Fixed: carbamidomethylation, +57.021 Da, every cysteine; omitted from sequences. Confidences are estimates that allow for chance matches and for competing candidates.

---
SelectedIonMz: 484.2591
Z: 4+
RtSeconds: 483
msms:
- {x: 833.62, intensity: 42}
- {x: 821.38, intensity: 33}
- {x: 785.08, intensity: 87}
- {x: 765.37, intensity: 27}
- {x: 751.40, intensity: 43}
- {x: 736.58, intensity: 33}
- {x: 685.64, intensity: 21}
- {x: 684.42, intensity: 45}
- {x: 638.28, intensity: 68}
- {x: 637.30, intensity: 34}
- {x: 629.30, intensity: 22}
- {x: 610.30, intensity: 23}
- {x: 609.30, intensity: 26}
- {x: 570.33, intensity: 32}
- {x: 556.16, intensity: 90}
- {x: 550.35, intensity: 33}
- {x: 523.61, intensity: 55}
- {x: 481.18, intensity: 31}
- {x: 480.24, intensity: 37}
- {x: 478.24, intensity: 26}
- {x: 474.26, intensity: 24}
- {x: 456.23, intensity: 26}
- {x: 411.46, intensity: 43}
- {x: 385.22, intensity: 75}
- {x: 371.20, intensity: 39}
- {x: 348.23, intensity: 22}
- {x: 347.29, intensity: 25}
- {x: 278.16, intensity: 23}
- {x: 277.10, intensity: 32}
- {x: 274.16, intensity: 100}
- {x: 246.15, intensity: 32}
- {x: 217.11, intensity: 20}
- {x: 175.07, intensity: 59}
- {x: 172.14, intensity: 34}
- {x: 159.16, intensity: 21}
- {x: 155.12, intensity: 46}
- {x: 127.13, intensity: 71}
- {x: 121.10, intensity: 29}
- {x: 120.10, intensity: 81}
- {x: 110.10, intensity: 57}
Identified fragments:
y1 +R: 175.07
y3 +PL: 385.22
y5 +GQ: 570.33
y6 +N: 684.42
y7 +H: 821.38
y10++ +HWL: 629.30
y12++ +TL: 736.58
y13++ +P: 785.08
y13+++: 523.61
y14++ +P: 833.62
y14+++: 556.16
b2 +GN: 172.14
imm H: 110.10
imm W: 159.16
Best candidate: GNPPPTLHWLHNGQPLR
Certainty: near certain, 99%
Modifications: none
Calculated mass: 1933.0071 Da
Matched intensity: 41%
Observed mass: 1933.007 Da
Order not shown by the fragments: G1-N2, T6-L7, H8-L10, G13-Q14, P15-L16

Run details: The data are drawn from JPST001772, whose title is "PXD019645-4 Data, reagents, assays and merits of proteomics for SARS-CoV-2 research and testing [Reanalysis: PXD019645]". Digestion protease: trypsin. Instrument | Orbitrap Fusion Lumos. Low-resolution MS/MS; allow 0.5 m/z on fragment masses.